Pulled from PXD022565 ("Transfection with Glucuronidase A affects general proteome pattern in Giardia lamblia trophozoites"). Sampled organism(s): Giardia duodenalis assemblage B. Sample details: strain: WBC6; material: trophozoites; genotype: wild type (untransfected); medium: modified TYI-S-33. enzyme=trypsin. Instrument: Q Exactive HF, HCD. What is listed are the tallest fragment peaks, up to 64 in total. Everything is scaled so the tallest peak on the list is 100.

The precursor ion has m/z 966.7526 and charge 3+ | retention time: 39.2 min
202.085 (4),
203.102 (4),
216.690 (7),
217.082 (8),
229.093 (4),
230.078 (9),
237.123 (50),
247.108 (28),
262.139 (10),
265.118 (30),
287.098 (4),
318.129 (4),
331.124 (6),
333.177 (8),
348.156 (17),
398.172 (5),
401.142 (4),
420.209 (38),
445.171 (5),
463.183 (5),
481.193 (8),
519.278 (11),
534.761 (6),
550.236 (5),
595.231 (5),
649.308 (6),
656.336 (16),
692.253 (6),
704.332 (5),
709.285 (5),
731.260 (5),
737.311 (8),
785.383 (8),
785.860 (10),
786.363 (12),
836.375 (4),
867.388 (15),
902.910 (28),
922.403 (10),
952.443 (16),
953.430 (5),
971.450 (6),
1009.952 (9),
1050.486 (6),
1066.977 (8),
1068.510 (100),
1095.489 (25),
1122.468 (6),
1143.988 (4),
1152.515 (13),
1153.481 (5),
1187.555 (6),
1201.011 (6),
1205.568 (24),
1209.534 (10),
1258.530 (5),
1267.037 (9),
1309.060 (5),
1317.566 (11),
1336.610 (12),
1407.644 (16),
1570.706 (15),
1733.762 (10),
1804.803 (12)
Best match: YTTDNNGNDVAYYAMHPWEHVSADK, secure
PTMs: none; Theoretical neutral mass: 2897.2351 Da; Precursor error: +0.3 ppm; Explained intensity: 92%; Bond coverage: 22 of 24; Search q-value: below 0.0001; Precursor neutral mass: 2897.236 Da
Peaks accounted for:
y2+: 262.139
y3+: 333.177
y4+: 420.209
y5+: 519.278
y6+: 656.336
y7+: 785.383
y8+: 971.450
y9+: 1068.510
y9++: 534.761
y10+: 1205.568
y11+: 1336.610
y12+: 1407.644
y12++: 704.332
y13+: 1570.706
y13++: 785.860
y14+: 1733.762
y14++: 867.388
y15+: 1804.803
y15++: 902.910
y16++: 952.443
y17++: 1009.952
y18++: 1066.977
y19++: 1095.489
y20++: 1152.515
y21++: 1209.534
y22++: 1267.037
y23++: 1317.566
b2+: 265.118
b4+: 481.193
b5+: 595.231
b6+: 709.285
y9-H2O+: 1050.486
y10-H2O+: 1187.555
y20-NH3++: 1143.988
y21-NH3++: 1201.011
y22-NH3++: 1258.530
y23-NH3++: 1309.060
b2-H2O+: 247.108
b3-H2O+: 348.156
b4-H2O+: 463.183
b6-NH3+: 692.253
a2+: 237.123
int TT: 203.102
int TD: 217.082
int NN: 229.093
int DN: 230.078
int GND: 287.098
int TTD: 318.129
int TDN: 331.124
int AYY: 398.172
int DNNG: 401.142
int TDNN: 445.171
int PWEHV: 649.308
y13++ isotope: 786.363